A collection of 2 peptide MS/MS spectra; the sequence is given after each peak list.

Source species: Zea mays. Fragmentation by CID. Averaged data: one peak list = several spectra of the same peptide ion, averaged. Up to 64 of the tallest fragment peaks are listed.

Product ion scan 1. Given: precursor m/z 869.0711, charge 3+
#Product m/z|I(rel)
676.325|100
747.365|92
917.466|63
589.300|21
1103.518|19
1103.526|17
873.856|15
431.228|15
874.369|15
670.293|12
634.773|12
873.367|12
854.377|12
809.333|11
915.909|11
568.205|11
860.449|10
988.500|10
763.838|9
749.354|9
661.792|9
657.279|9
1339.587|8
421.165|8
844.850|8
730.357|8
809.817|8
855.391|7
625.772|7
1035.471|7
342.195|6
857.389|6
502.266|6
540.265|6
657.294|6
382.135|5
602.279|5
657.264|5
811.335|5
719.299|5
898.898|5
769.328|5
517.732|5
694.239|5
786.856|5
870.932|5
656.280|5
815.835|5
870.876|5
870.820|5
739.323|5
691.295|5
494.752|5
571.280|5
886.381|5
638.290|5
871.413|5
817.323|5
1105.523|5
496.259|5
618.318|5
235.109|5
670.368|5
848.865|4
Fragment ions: b2 at 235.109, int(M[Oxidation]AY) at 382.135, int(AYDA) at 421.165, y5 at 431.228, y12++ at 494.752, y6 at 502.266, b9++ at 517.732, y7-H2O at 571.280, y7 at 589.300, b11-H2O++ at 625.772, b11++ at 634.773, b12++ at 670.293, y8 at 676.325, y9 at 747.365, b14++ at 809.333, b15++ at 844.850, y10 at 860.449, b16++ at 873.367, b16++ 13C at 873.856, b16++ 13C2 at 874.369, y11 at 917.466, y12 at 988.500, b10-H2O at 1103.518, y13 at 1103.526, b12 at 1339.587
ID: SFGLYHTDLSM[Oxidation]AYDAGLASSAAAGGR
ID confidence: firm
Formula: C112H169N31O39S

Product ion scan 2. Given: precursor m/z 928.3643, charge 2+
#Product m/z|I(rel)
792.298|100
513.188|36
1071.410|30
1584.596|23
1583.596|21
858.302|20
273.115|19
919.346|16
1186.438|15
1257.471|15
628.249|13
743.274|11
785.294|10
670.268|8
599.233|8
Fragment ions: b4 at 273.115, int(PGGDAD) at 513.188, b8 at 599.233, y5 at 628.249, b9 at 670.268, y6 at 743.274, b10 at 785.294, y16++ at 792.298, y7 at 858.302, parent-H2O++ at 919.346, y10 at 1071.410, y11 at 1186.438, y12 at 1257.471, y16 at 1583.596, y16 13C at 1584.596
ID: SGGAPGGDADGGVDDDHDEL
ID confidence: good
Formula: C72H106N22O36